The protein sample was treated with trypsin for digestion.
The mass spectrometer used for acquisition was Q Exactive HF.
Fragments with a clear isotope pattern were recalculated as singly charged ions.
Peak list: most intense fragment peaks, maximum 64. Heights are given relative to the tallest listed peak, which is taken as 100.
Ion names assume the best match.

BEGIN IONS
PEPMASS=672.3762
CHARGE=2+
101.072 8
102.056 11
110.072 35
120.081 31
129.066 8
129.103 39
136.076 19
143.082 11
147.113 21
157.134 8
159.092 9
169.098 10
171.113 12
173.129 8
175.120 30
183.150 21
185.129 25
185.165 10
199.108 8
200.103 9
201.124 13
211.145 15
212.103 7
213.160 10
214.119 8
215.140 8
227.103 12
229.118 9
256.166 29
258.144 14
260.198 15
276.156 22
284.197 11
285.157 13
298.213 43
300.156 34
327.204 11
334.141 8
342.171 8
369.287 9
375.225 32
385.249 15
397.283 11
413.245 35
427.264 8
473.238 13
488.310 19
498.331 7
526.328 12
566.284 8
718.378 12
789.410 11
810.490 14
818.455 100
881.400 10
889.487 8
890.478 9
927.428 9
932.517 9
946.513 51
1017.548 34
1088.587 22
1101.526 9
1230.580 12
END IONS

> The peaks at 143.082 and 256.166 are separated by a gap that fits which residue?
The gap is 113.084, which matches leucine or isoleucine (L/I), residue mass 113.084.

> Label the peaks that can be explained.
120.081	imm(F)
143.082	b2
175.120	y1
200.103	internal AAG
256.166	b3
258.144	internal GSL
327.204	b4
818.455	y8
889.487	y9
946.513	y10
1017.548	y11
1088.587	y12

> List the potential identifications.
AAIAAGAPAGSLFAR, probability 99%

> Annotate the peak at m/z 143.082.
m/z 143.082 corresponds to b2, i.e. the first 2 residues (AA), charge 1+.

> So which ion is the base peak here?
The peak at m/z 818.455 is the ion y8, which here means the last 8 residues (PAGSLFAR), charge 1+.